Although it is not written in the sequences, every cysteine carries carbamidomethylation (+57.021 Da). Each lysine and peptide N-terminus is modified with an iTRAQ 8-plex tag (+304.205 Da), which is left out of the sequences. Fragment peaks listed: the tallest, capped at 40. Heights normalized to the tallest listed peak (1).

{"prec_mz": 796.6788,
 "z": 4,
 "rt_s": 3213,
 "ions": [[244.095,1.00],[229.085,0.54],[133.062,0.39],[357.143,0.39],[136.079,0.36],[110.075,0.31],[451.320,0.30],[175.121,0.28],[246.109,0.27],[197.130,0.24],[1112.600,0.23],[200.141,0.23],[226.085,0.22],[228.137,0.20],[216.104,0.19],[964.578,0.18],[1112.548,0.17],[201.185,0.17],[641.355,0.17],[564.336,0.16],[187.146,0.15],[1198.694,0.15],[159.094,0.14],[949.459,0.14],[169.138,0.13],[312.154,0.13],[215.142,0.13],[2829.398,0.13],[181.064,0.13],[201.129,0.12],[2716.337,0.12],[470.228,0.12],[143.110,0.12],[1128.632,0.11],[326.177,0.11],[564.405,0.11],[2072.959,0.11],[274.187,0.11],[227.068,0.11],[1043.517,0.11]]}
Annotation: 175.121 -> y1, 1112.600 -> y9, 641.355 -> b4, 964.578 -> b7, 564.336 -> b8 2+, 1198.694 -> b9, 159.094 -> imm. W
Candidate peptides:
  GHAAPILYAVWAEAGFLPEEELLNLR (60%)

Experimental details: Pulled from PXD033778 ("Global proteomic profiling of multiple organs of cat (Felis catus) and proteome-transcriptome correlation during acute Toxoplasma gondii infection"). Sample from Felis catus. Experimental condition: time: 7 days post-infection. Proteins were subjected to digestion with trypsin. The instrument in this experiment was TripleTOF 5600.